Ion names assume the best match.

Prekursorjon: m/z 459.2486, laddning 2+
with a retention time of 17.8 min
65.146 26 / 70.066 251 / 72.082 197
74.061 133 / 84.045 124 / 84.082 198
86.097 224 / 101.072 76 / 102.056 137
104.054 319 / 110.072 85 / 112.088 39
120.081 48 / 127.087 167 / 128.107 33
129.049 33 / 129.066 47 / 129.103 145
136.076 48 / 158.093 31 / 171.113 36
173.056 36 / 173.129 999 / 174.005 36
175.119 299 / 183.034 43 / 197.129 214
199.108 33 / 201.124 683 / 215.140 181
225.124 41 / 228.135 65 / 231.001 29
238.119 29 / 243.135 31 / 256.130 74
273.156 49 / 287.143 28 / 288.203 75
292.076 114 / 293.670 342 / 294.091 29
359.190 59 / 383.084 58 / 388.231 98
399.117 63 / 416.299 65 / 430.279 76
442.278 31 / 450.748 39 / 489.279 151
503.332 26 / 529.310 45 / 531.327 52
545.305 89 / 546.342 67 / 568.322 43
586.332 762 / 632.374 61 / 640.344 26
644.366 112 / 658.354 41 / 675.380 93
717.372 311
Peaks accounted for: 175.119 (y1); 388.231 (y4); 489.279 (y5); 586.332 (y6); 293.670 (y6++); 717.372 (y7); 359.190 (y7++); 201.124 (b2); 158.093 (y1-NH3); 568.322 (y6-H2O); 74.061 (a1); 173.129 (a2); 171.113 (internal PT-CO); 199.108 (internal PT); 238.119 (internal PTG-H2O); 256.130 (internal PTG); 70.066 (Imm-P); 72.082 (Imm-V); 104.054 (Imm-M); 112.088 (Imm-R-NH3)
Sequence: TVMPTGVGR
Confidence: 0.99
Modifications: none | Elemental formula: C38H68N12O12S | Monoisotopic mass: 916.4800 Da | Share of listed intensity explained: 60% | Cleavages seen: 5 of 8 | Source protein: Multicopper oxidase (NITINOP_1014, A0A0S4KPR2) | Protein positions: 2163-2171 | Neutral mass: 916.483 Da | Order not shown by the fragments: T1-V2, G6-G8

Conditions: Species: Candidatus Nitrospira inopinata. Proteins were subjected to digestion with trypsin. Fragment spectra were generated by HCD and measured on Q Exactive HF.